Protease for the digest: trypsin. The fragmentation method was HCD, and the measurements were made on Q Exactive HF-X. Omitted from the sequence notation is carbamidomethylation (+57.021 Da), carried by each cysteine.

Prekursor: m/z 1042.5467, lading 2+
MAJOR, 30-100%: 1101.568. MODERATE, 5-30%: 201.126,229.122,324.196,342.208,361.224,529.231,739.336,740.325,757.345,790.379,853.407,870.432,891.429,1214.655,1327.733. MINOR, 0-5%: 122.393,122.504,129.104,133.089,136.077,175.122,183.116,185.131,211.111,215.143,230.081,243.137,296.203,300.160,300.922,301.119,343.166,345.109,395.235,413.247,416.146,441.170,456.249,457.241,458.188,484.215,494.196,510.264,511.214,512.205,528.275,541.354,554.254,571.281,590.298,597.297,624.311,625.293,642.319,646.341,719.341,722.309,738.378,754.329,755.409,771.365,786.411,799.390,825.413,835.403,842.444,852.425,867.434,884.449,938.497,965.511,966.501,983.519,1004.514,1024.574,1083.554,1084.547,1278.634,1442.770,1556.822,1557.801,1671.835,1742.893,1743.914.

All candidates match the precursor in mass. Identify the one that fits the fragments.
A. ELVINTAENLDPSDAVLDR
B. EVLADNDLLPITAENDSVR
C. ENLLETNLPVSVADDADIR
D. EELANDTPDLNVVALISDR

The peptide is EVLADNDLLPITAENDSVR (B). The counts of b and y ions that match are 3 for A, 21 for B, 1 for C and 2 for D.

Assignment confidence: 0.99
Assigned peaks: 1101.568 -> y(10); 1214.655 -> y(11); 229.122 -> b(2); 891.429 -> y(8); 342.208 -> b(3); 870.432 -> b(8); 739.336 -> b(7)-H2O; 324.196 -> b(3)-H2O; 740.325 -> b(7)-NH3; 757.345 -> b(7); 201.126 -> a(2); 790.379 -> y(7); 853.407 -> b(8)-NH3; 1327.733 -> y(12); 361.224 -> y(3); 416.146 -> ADND internal; 300.160 -> LAD internal; 642.319 -> b(6); 625.293 -> b(6)-NH3; 719.341 -> y(6); 590.298 -> y(5); 395.235 -> b(4)-H2O; 1671.835 -> y(15); 1442.770 -> y(13); 175.122 -> y(1); 983.519 -> b(9); 1556.822 -> y(14); 1084.547 -> y(10)-NH3; 852.425 -> b(8)-H2O; 345.109 -> DND internal; 510.264 -> b(5)-H2O; 413.247 -> b(4); 343.166 -> NDL internal; 528.275 -> b(5); 1004.514 -> y(9); 624.311 -> b(6)-H2O; 1083.554 -> y(10)-H2O; 456.249 -> NDLL internal; 211.111 -> b(2)-H2O; 1742.893 -> y(16); 965.511 -> b(9)-H2O; 185.131 -> LA internal; 301.119 -> ADN internal; 215.143 -> IT internal; 230.081 -> DN internal